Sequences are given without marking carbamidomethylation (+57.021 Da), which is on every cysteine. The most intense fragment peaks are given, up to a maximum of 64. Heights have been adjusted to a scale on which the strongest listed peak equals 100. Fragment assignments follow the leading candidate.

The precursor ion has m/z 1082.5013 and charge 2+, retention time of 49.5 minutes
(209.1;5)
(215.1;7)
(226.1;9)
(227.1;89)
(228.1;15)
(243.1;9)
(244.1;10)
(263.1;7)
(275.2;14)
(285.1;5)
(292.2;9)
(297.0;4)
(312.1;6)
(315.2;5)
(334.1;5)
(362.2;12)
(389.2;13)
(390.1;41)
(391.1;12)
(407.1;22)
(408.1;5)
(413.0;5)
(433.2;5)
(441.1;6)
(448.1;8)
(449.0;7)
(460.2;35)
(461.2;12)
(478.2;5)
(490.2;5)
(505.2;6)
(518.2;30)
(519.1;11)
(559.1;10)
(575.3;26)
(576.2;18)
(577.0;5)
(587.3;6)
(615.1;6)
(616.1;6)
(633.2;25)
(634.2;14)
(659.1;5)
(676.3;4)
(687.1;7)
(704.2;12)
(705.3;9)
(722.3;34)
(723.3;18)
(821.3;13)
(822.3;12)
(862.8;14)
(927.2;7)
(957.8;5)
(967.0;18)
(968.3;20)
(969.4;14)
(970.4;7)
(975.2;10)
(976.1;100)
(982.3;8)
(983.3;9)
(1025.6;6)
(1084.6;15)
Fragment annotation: 275.2 -> y2 +KK, 389.2 -> y3 +N, 460.2 -> y4 +A, 575.3 -> y5 +D, 722.3 -> y6 +F, 821.3 -> y7 +V, 968.3 -> y8 +F, 215.1 -> b2 +DV, 312.1 -> b3 +P, 441.1 -> b4 +E, 704.2 -> a6, 461.2 -> y4 M+1, 723.3 -> y6 M+1, 969.4 -> y8 M+1
Ranked matches:
  DVPEYQDAYDFVFDANKK [99%]
Modifications: none | Formula: C99H138N22O33 | Error: +3.9 ppm | Bond coverage: 10 of 17 | Protein match: Transcriptional regulator (zpcD, S5DW39)

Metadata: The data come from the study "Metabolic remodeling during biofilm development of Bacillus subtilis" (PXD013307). Sample from Bacillus subtilis subsp. subtilis NCIB 3610 = ATCC 6051 = DSM 10. Conditions of this sample: strain: NCIB 3610; material: pellicle biofilm cells; time: 28 h. Digestion was done with trypsin. The spectra were recorded with HCD fragmentation. Fragment tolerance: 0.5 m/z.